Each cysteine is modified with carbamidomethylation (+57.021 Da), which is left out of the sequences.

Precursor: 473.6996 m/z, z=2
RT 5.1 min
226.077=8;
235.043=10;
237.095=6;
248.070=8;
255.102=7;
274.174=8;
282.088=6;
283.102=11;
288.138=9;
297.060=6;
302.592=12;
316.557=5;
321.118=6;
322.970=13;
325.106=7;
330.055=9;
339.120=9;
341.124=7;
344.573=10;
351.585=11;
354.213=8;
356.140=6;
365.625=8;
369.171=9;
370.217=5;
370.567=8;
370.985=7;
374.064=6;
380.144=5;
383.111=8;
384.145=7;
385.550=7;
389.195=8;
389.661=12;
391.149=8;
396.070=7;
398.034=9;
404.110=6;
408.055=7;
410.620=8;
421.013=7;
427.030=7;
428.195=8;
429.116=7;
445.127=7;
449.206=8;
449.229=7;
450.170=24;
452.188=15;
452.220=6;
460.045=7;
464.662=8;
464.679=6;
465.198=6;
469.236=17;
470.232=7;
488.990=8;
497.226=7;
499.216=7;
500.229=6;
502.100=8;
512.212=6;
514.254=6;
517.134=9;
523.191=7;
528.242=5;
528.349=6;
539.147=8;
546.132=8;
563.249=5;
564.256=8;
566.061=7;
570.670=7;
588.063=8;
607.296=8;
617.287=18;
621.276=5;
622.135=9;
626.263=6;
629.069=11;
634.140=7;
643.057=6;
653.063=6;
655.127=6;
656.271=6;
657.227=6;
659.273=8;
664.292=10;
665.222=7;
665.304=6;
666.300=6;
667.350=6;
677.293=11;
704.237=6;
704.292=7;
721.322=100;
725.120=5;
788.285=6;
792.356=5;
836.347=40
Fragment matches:
- y3, 450.170
- y4, 563.249
- y5, 664.292
- y6, 721.322
- b2, 226.077
- b3, 283.102
- b4, 384.145
- b5, 497.226
- y6-NH3, 704.292
- a3, 255.102
- a5, 469.236
Candidate peptides:
- QD[-18.0106]GTLCDR: 65%

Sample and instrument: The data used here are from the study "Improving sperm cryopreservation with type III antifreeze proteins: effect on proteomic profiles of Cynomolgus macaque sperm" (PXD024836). The sample: organism: Macaca fascicularis; material: sperm. Peptides were produced with trypsin as the protease. Which instrument? timsTOF Pro.